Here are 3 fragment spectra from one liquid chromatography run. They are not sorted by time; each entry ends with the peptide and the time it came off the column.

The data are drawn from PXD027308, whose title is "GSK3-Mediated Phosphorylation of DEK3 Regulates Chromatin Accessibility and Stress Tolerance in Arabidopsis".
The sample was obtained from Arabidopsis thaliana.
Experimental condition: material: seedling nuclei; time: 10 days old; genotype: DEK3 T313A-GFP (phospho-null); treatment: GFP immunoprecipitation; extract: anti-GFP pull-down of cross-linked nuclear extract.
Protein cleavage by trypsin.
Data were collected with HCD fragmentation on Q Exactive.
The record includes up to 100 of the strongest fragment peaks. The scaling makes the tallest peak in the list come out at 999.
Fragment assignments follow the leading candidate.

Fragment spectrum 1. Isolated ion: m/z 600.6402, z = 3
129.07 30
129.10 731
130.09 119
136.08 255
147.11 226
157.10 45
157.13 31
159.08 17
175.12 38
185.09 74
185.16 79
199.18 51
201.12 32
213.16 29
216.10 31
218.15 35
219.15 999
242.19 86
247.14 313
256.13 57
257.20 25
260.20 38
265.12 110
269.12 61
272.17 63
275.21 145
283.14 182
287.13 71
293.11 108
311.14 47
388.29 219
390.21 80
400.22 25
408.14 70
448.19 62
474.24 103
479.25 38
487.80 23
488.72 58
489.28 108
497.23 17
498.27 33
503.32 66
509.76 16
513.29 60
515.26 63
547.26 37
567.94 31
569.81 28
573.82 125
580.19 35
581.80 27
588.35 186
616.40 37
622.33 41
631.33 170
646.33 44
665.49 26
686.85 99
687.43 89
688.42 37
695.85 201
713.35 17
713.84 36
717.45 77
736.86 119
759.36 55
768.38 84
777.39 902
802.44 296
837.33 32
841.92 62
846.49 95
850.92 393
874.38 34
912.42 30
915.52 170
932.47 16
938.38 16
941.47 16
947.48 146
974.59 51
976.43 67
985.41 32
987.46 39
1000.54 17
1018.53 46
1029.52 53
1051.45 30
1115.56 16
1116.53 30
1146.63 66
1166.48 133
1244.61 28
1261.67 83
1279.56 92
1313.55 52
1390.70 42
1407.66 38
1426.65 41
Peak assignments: y1 +K (147.11) | y2 +K (275.21) | y3 +L (388.29) | y4 +D (503.32) | y5 +L (616.40) | y6 +T (717.45) | y7 +E (846.49) | y8 +K (974.59) | y10 +GD (1146.63) | y10^2+ (573.82) | y11 +D (1261.67) | y11^2+ (631.33) | y12 +E (1390.70) | y12^2+ (695.85) | y13^2+ +Y (777.39) | y14^2+ +F (850.92) | b2 +VF (247.14) | y1-H2O (129.10) | y1-NH3 (130.09) | y2-H2O (257.20) | y11-H2O^2+ (622.33) | y12-H2O^2+ (686.85) | y13-H2O^2+ (768.38) | y14-H2O^2+ (841.92) | a2 (219.15) | int(LK) (242.19) | int(YE-CO) (265.12) | int(FY-CO) (283.14) | int(YE) (293.11) | int(FY) (311.14) | int(YED) (408.14) | immonium Y (136.08)
Potential peptides: {"VFYEDGDKETLDLKK": "99%"}
Retention time: 76.0 min

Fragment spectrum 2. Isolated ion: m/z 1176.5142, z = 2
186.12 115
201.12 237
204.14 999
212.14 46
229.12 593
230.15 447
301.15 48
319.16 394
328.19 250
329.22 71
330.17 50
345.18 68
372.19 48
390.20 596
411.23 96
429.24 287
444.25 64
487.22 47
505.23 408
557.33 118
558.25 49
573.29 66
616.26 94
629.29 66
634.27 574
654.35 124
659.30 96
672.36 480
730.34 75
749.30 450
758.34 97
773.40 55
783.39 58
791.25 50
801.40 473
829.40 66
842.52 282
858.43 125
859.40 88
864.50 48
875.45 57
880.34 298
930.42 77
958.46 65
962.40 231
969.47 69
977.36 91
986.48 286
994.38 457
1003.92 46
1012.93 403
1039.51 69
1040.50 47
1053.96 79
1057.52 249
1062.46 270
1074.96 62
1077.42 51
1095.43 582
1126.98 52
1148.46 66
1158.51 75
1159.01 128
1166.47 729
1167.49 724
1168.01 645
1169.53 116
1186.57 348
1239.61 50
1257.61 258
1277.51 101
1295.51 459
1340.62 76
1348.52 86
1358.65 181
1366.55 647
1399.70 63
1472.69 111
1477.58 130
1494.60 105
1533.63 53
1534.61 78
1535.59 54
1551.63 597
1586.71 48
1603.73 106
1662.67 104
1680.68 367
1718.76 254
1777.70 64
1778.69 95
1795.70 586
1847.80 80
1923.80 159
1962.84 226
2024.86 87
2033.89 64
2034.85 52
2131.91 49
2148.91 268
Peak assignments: y2 +GK (204.14) | y3 +D (319.16) | y4 +A (390.20) | y5 +D (505.23) | y6 +E (634.27) | y7 +D (749.30) | y8 +M (880.34) | y9 +N (994.38) | y10 +T (1095.43) | y11 +A (1166.47) | y12 +E (1295.51) | y13 +A (1366.55) | y14 +Q (1494.60) | y15 +G (1551.63) | y16 +E (1680.68) | y17 +D (1795.70) | y18 +K (1923.80) | y18^2+ (962.40) | y19 +T (2024.86) | y19^2+ (1012.93) | y20^2+ +V (1062.46) | y21^2+ +E (1126.98) | b2 +VE (229.12) | b3 +V (328.19) | b4 +T (429.24) | b5 +K (557.33) | b6 +D (672.36) | b7 +E (801.40) | b8 +G (858.43) | b9 +Q (986.48) | b10 +A (1057.52) | b11 +E (1186.57) | b12 +A (1257.61) | b13 +T (1358.65) | b14 +N (1472.69) | b15 +M (1603.73) | b16 +D (1718.76) | b17 +E (1847.80) | b18 +D (1962.84) | b20 +AD (2148.91) | b20^2+ (1074.96) | y2-H2O (186.12) | y3-H2O (301.15) | y4-H2O (372.19) | y5-H2O (487.22) | y6-H2O (616.26) | y9-NH3 (977.36) | y10-H2O (1077.42) | y11-H2O (1148.46) | y12-H2O (1277.51) | y14-NH3 (1477.58) | y15-H2O (1533.63) | y15-NH3 (1534.61) | y16-H2O (1662.67) | y17-H2O (1777.70) | y17-NH3 (1778.69) | y19-H2O^2+ (1003.92) | b4-H2O (411.23) | b6-H2O (654.35) | b7-H2O (783.39) | b10-H2O (1039.51) | b10-NH3 (1040.50) | b11-NH3 (1169.53) | b15-NH3 (1586.71) | a2 (201.12) | prec-NH3^2+ (1168.01) | int(TK-H2O) (212.14) | int(TK) (230.15) | int(VTK) (329.22) | int(EVT) (330.17) | int(TKD) (345.18) | int(VTKD) (444.25)
Potential peptides: {"VEVTKDEGQAEATNMDEDADGK": "99%"}
Retention time: 63.7 min

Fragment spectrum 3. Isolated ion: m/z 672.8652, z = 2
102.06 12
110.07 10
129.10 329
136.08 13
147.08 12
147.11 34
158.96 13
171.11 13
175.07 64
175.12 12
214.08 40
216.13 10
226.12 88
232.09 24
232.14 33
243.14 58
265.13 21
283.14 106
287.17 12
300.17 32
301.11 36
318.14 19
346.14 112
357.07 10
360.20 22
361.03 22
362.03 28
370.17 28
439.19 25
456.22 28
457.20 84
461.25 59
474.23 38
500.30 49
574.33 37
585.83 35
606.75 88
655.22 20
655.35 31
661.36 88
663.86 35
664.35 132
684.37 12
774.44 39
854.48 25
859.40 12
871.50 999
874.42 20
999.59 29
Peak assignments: y1 +R (175.12) | y2 +G (232.14) | y3 +Q (360.20) | y4 +T (461.25) | y5 +I (574.33) | y6 +S (661.36) | y7 +L (774.44) | y8 +P (871.50) | y9 +K (999.59) | y9^2+ (500.30) | y11^2+ +GN (585.83) | b2 +SS (175.07) | b3 +G (232.09) | b4 +N (346.14) | b5 +K (474.23) | b7 +PL (684.37) | y8-NH3 (854.48) | b3-H2O (214.08) | b5-H2O (456.22) | b5-NH3 (457.20) | a2 (147.08) | a4 (318.14) | prec-H2O^2+ (663.86) | prec-NH3^2+ (664.35) | int(NK) (243.14) | int(GNK) (300.17)
Potential peptides: {"SSGNKPLSITQGR": "99%"}
Retention time: 36.2 min